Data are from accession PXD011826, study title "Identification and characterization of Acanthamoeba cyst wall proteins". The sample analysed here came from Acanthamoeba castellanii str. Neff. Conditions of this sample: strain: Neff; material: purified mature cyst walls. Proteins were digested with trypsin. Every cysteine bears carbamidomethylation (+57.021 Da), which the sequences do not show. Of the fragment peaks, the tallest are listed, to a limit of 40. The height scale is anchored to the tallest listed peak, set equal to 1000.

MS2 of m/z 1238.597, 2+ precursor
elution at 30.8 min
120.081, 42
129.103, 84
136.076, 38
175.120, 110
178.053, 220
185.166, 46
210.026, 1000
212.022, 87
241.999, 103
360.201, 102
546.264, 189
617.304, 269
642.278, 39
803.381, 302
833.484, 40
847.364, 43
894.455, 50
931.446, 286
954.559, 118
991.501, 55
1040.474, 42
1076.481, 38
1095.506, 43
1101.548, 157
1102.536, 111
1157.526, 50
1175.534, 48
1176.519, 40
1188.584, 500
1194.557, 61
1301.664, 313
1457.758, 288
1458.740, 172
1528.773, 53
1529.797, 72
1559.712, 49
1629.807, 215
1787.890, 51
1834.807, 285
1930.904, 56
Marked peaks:
175.12: y1
360.20: y3
546.26: y5
617.30: y6
803.38: y7
931.45: y8
1101.55: y10
1188.58: y11
1301.66: y12
1457.76: y14
1528.77: y15
1629.81: y16
1787.89: y18
894.46: y18 2+
847.36: b9
1076.48: b12
1175.53: b13
1930.90: b20
1157.53: b13-H2O
185.17: a2
Best candidate: VLDCGGSGTTAGVISGIQWAGENAR
Est. probability: 0.99
Mods: only the fixed ones | Elemental formula: C103H166N32O37S | Bond coverage: 14 of 24 | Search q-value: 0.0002 | Order not shown by the fragments: V1-S7, G8-T9, G16-I17, G21-E22, N23-A24